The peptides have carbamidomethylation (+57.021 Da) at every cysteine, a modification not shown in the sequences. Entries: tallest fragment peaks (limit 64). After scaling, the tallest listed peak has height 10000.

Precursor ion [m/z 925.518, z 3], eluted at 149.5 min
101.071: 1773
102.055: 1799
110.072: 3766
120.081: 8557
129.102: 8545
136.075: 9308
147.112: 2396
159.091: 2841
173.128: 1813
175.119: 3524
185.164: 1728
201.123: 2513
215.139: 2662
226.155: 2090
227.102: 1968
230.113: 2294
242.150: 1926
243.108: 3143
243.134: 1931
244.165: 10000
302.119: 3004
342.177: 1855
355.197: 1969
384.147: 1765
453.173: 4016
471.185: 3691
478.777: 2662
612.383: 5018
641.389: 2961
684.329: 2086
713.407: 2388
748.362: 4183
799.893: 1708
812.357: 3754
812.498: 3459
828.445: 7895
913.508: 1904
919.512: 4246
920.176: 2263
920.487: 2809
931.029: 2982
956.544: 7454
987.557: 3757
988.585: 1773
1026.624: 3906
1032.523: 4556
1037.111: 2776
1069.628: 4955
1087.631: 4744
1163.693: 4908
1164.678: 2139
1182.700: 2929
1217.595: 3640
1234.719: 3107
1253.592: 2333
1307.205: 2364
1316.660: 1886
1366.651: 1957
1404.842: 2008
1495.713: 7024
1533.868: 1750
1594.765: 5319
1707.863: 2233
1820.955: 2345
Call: QTGNSLTVLDVLEGLAHTISLPINLR (prob. 99%)
Molecular formula: C122H208N34O39 | Calculated mass: 2773.5338 Da | Share of listed intensity explained: 30% | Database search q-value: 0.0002 | Precursor neutral mass: 2773.532 Da | Order not fixed by the main ion series: Q1-T2, G3-L6, D10-L12, G14-L15, T18-I19, S20-L21, P22-L25
What each peak is: 612.38 y5; 1163.69 y10; 1087.63 y20^2; 919.51 parent-H2O^3; 1026.62 y9; 110.07 imm. H; 987.56 y18^2; 471.19 b5-NH3; 175.12 y1; 812.50 y7; 1234.72 y11; 931.03 y17^2; 1037.11 y19^2; 230.11 b2; 684.33 b7-H2O; 1404.84 y13; 242.15 int. GLA; 102.06 imm. E; 101.07 a1; 384.15 b4-NH3; 1533.87 y14
Probable co-eluting peptide: YSNFDILRDELEVILKDVLQEPK/3 at m/z 926.16, with 147.11 y1; 244.17 y2; 828.45 y7; 956.54 y8; 1069.63 y9; 1182.70 y10; 1495.71 b12; 1594.77 b13; 1707.86 b14

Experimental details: Organism of origin: Mus musculus. Sample details: genotype: wild type; material: lung; extract: integral membrane fraction (carbonate-extracted); time: adult. Enzyme used for proteolysis: trypsin.